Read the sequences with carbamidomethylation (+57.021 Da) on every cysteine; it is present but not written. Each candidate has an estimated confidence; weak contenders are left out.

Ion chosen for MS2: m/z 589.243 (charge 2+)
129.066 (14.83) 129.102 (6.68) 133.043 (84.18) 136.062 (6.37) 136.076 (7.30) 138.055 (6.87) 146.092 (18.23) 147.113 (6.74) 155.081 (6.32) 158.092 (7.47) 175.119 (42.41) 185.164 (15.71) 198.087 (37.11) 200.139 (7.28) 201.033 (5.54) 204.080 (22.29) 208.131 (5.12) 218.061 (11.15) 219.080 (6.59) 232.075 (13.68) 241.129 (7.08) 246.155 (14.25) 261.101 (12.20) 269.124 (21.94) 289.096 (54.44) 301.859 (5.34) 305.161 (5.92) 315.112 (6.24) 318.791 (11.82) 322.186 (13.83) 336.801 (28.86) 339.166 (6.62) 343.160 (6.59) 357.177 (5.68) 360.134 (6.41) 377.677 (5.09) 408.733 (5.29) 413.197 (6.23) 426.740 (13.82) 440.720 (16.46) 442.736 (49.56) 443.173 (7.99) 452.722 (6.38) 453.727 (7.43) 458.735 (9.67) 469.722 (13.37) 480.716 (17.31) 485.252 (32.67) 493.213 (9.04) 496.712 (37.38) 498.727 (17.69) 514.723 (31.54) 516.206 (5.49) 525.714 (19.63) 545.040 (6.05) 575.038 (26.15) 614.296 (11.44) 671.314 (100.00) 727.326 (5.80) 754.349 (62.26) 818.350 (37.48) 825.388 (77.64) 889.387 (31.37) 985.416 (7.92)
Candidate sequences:
* QCAYYQCGK | 85%
* other | 15%
Modified residues: only the fixed ones; Matched intensity: 20%; Cleavages seen: 3 of 8; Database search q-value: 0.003; Order not fixed by the main ion series: Q1-C2, Y4-G8
Ions assigned: 129.102 = y1-H2O+, 133.043 = imm. C(cam), 136.076 = imm. Y, 147.113 = y1+, 261.101 = a2+, 289.096 = b2+, 360.134 = b3+, 818.350 = y6+, 889.387 = y7+

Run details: Proteins were proteolysed with trypsin. Tandem mass spectra were obtained on Q Exactive by means of HCD fragmentation.